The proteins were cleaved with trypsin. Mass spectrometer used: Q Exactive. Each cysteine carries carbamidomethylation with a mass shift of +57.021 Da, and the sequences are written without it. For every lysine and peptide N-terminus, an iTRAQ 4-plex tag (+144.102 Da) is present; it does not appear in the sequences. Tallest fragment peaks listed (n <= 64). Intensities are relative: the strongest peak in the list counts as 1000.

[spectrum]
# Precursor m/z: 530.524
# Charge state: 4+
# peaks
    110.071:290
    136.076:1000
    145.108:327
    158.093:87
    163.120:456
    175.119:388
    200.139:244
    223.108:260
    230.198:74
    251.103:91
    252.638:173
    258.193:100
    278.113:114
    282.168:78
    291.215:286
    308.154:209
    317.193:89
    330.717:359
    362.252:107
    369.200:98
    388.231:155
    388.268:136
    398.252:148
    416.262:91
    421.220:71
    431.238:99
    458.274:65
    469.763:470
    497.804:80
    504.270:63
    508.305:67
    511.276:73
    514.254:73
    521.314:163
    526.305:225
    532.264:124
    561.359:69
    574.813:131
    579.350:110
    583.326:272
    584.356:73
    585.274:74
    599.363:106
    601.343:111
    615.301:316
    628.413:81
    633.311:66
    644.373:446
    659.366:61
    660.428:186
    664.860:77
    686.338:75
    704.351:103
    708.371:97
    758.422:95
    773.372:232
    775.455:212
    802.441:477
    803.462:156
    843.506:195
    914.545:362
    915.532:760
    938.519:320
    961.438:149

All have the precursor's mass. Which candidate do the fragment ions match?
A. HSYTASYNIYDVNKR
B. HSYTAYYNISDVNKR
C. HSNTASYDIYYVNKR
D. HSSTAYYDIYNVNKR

Choose A, HSYTASYNIYDVNKR. Matched fragment ions of the b and y series: 17 for A, 12 for B, 6 for C and 8 for D.

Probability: 99%
Peak labels: 110.07 = imm H, 136.08 = imm Y, 145.11 = intact tag, 158.09 = y1-NH3, 175.12 = y1, 223.11 = SY-CO internal, 251.10 = SY internal, 278.11 = YN internal, 282.17 = b1, 308.15 = b4-H2O²⁺, 330.72 = y4²⁺, 369.20 = b2, 388.23 = y5²⁺, 469.76 = y6²⁺, 504.27 = a3, 514.25 = b3-H2O, 526.31 = y7²⁺, 532.26 = b3, 561.36 = y3, 574.81 = y8-NH3²⁺, 583.33 = y8²⁺, 601.34 = DVNK internal, 615.30 = b4-H2O, 633.31 = b4, 660.43 = y4, 664.86 = y9²⁺, 686.34 = b5-H2O, 704.35 = b5, 708.37 = y10²⁺, 758.42 = y5-NH3, 773.37 = b6-H2O, 775.46 = y5, 938.52 = y6